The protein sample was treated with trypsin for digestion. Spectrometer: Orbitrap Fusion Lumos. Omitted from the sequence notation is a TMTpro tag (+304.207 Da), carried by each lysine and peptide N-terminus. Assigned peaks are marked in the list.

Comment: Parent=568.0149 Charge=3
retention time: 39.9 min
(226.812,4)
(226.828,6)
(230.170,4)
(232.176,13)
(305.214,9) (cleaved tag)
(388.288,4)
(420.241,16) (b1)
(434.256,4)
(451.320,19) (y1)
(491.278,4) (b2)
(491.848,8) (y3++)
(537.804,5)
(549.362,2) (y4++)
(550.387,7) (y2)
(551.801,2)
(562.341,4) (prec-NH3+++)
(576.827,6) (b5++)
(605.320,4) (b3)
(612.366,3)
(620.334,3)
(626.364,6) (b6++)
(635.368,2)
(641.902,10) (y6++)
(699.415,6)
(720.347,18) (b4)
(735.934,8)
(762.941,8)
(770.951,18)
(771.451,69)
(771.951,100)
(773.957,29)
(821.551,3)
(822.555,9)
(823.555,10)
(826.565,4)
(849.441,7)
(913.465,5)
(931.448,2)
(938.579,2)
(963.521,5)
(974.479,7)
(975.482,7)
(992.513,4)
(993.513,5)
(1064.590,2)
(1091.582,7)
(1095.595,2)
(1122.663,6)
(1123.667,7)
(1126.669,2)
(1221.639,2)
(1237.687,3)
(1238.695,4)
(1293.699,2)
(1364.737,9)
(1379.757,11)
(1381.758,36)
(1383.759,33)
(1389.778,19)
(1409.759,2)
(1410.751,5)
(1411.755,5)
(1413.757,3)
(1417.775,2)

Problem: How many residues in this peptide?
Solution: Peptide length = 7 residues.

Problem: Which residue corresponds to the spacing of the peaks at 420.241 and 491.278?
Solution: The distance between the peaks is 71.037, which fits the residue mass of alanine (A), 71.037.

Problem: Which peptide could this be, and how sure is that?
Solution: {"DANDKVK": 0.99}

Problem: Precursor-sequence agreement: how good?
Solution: From the calculated m/z, 568.0154, an error of -0.8 ppm follows.

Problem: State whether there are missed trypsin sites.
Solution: Yes, 1; the enzyme did not cut after K5.